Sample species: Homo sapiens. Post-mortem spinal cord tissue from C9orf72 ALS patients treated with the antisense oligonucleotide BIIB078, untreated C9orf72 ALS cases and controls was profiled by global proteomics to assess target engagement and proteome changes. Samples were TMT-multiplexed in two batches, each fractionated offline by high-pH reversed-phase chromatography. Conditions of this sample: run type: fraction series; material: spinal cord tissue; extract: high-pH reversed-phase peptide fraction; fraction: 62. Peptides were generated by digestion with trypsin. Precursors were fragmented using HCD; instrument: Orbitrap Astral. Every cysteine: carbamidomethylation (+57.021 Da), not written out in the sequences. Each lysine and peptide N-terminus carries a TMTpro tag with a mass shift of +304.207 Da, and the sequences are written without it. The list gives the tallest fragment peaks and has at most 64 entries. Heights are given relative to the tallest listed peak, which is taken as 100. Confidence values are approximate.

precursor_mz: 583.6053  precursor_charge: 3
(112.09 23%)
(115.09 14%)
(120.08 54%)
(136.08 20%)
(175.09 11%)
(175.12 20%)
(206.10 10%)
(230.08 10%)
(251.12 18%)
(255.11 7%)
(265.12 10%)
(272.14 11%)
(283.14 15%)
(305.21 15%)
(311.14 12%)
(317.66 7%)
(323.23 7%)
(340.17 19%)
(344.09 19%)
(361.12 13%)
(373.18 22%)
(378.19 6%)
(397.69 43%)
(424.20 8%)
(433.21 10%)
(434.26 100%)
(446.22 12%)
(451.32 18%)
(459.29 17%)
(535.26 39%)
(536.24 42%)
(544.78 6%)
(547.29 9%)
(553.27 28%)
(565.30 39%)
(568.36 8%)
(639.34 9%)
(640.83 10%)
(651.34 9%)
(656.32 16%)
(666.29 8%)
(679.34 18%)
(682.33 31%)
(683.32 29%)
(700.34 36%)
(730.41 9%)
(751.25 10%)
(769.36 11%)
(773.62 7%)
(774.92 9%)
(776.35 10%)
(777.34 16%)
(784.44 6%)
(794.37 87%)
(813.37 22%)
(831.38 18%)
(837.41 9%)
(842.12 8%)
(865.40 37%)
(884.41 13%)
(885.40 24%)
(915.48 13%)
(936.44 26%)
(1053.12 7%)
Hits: no reliable match